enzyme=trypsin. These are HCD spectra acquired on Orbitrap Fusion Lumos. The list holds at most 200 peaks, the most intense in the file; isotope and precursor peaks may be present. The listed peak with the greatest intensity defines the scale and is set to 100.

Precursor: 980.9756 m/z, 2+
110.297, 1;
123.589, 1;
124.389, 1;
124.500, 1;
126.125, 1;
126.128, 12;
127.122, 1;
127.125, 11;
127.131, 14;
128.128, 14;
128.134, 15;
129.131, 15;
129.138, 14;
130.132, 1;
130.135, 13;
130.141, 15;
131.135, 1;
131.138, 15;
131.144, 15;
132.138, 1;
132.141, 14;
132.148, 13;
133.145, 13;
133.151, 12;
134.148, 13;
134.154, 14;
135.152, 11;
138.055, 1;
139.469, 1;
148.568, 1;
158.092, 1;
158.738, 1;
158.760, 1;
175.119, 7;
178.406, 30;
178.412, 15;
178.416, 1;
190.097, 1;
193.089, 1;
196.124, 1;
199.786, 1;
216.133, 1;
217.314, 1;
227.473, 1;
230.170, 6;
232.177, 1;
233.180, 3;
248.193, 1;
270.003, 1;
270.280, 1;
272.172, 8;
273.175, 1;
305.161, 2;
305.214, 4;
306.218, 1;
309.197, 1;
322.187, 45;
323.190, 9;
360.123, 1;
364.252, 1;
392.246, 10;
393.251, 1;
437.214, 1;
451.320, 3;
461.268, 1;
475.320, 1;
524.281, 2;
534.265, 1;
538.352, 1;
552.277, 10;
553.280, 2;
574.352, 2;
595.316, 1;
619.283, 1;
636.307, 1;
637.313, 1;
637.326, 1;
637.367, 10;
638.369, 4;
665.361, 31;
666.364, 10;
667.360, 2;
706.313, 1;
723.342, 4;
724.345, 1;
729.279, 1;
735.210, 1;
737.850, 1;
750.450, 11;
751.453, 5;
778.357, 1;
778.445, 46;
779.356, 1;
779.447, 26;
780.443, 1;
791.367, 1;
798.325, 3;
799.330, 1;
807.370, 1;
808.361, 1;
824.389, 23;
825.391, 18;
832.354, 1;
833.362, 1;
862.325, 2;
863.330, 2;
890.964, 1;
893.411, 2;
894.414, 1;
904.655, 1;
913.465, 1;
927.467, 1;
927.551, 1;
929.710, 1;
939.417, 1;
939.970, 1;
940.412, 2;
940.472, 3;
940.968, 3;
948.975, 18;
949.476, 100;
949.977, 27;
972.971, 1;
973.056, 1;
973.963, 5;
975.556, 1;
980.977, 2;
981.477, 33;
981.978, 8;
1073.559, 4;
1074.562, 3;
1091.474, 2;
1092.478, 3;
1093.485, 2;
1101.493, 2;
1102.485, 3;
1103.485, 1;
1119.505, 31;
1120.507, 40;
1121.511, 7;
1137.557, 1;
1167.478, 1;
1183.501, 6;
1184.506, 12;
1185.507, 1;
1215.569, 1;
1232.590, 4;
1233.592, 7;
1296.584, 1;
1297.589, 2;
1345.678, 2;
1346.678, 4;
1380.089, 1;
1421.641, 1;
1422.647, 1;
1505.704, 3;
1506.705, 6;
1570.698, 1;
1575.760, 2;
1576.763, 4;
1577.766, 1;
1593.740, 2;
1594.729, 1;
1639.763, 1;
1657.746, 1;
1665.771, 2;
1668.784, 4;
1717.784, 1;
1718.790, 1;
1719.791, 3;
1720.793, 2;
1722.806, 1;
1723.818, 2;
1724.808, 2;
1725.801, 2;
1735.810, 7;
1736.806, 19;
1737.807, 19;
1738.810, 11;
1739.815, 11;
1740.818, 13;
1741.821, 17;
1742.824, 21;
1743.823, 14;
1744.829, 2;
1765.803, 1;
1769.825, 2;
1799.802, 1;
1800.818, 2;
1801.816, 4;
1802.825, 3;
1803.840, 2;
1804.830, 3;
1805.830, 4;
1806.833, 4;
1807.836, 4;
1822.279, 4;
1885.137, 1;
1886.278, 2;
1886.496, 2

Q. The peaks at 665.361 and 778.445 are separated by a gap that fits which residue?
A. Gap 113.084: leucine or isoleucine (L/I), residue mass 113.084.

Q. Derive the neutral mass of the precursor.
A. The calculation (m/z − 1.00728) × 2 returns 1959.937 Da.

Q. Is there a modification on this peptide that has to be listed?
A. Yes, specifically a TMTpro tag on the N-terminus, carbamidomethylation on C2 and oxidation on M6.

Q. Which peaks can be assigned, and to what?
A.
  175.119 y1 +R
  322.187 y2 +F
  437.214 y3 +D
  636.307 y5 +AQ
  723.342 y6 +S
  824.389 y7 +T
  939.417 y8 +D
  1183.501 y10 +PM[+15.9949]
  1296.584 y11 +I
  392.246 b1 +[+304.2071]-S
  552.277 b2 +C[+57.0215]
  665.361 b3 +L
  778.445 b4 +I
  1137.557 b7 +PM[+15.9949]D
  1639.763 b12
  158.092 y1-NH3
  305.161 y2-NH3
  619.283 y5-NH3
  706.313 y6-NH3
  807.370 y7-NH3
  1119.505 y10-CH4SO
  1232.590 y11-CH4SO
  1345.678 y12-CH4SO
  1505.704 y13-CH4SO
  534.265 b2-H2O
  1073.559 b7-CH4SO
  1575.760 b12-CH4SO
  364.252 a1
  524.281 a2
  637.367 a3
  750.450 a4
  948.975 precursor-CH4SO^2
  980.977 precursor^2
  360.123 internal PM[+15.9949]D
  305.214 intact tag
  126.125 reporter ion
  126.128 reporter ion
  127.122 reporter ion
  127.125 reporter ion
  127.131 reporter ion
  128.128 reporter ion
  128.134 reporter ion
  129.131 reporter ion
  129.138 reporter ion
  130.132 reporter ion
  130.135 reporter ion
  130.141 reporter ion
  131.135 reporter ion
  131.138 reporter ion
  131.144 reporter ion
  132.138 reporter ion
  132.141 reporter ion
  132.148 reporter ion
  133.145 reporter ion
  133.151 reporter ion
  134.148 reporter ion
  134.154 reporter ion
  135.152 reporter ion
  306.218 intact tag iso1
  323.190 y2 iso1
  393.251 b1 iso1
  553.280 b2 iso1
  638.369 a3 iso1
  666.364 b3 iso1
  724.345 y6 iso1
  751.453 a4 iso1
  779.447 b4 iso1
  825.391 y7 iso1
  1074.562 b7-CH4SO iso1
  1120.507 y10-CH4SO iso1
  1121.511 y10-CH4SO iso2
  1297.589 y11 iso1
  1576.763 b12-CH4SO iso1
  1577.766 b12-CH4SO iso2

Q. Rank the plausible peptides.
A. [+304.2071]-SC[+57.0215]LIPM[+15.9949]DTSAQDFR
Confidence in the match: near certain
Could also be: none in contention